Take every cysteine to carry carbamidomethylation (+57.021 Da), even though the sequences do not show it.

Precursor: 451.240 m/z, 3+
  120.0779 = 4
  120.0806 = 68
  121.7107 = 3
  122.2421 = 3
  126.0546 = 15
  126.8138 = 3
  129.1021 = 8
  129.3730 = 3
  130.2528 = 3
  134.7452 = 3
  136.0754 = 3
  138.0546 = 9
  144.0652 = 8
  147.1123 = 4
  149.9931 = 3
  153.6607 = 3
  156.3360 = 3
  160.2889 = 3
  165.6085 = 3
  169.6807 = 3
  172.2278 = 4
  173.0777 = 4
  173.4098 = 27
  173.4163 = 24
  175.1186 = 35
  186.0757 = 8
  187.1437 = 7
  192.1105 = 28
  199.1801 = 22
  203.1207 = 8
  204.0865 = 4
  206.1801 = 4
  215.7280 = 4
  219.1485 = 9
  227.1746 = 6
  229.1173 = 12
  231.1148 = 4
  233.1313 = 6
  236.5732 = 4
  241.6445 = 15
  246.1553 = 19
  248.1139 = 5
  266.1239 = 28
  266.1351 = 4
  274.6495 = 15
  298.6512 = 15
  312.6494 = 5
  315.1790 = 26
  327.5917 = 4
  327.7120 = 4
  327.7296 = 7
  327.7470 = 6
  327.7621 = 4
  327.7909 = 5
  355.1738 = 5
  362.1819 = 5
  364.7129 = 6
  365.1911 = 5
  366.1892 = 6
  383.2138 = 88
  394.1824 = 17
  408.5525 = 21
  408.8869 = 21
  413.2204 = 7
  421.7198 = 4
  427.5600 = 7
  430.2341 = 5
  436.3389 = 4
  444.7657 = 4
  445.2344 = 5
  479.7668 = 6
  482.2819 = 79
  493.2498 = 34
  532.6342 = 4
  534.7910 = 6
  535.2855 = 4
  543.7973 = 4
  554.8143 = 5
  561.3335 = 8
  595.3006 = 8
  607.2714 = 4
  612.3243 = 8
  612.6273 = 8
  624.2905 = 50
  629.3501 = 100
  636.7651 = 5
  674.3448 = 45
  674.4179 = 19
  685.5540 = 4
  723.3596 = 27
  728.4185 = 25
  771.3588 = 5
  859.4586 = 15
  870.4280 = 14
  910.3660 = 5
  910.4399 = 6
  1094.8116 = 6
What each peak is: 175.12 = y1 +R, 246.16 = y2 +A, 383.21 = y3 +H, 192.11 = y3²⁺, 482.28 = y4 +V, 241.64 = y4²⁺, 629.35 = y5 +F, 315.18 = y5²⁺, 728.42 = y6 +V, 364.71 = y6²⁺, 859.46 = y7 +M, 430.23 = y7²⁺, 479.77 = y8²⁺ +V, 543.80 = y9²⁺ +Q, 612.32 = y10²⁺ +H, 408.55 = y10³⁺, 427.56 = y11³⁺ +G, 266.12 = b3 +AGH, 394.18 = b4 +Q, 493.25 = b5 +V, 624.29 = b6 +M, 312.65 = b6²⁺, 723.36 = b7 +V, 362.18 = b7²⁺, 870.43 = b8 +F, 366.19 = y3-NH3, 233.13 = y4-NH3²⁺, 421.72 = y7-NH3²⁺, 535.29 = y9-NH3²⁺, 248.11 = b3-H2O, 445.23 = prec-H2O³⁺, 203.12 = int. VM-CO, 231.11 = int. VM, 365.19 = int. HQV, 120.08 = Imm-F, 408.89 = y10³⁺ iso1
Proposed peptides:
  AGHQVMVFVHAR - confident
Elemental formula: C60H94N20O14S
Bond coverage: 11 of 11
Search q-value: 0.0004
Source protein: Activating signal cointegrator 1 complex subunit 3 (ASCC3, Q8N3C0)
Organism: Homo sapiens
Neutral mass: 1350.698 Da

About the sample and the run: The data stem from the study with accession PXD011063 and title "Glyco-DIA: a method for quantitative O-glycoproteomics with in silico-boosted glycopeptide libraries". The sample under study is from Homo sapiens. Serum digested with trypsin after RapiGest, reduction and alkylation; C18 cleanup; neuraminidase desialylation; Jacalin lectin weak affinity chromatography for T/Tn glycopeptides; high-pH fractionation; Orbitrap Fusion HCD DDA. Sample details: material: cells; extract: tryptic digest, VVA lectin enrichment (Tn glycopeptides). The proteins were cleaved with trypsin. Run on Orbitrap Fusion, fragmented with HCD.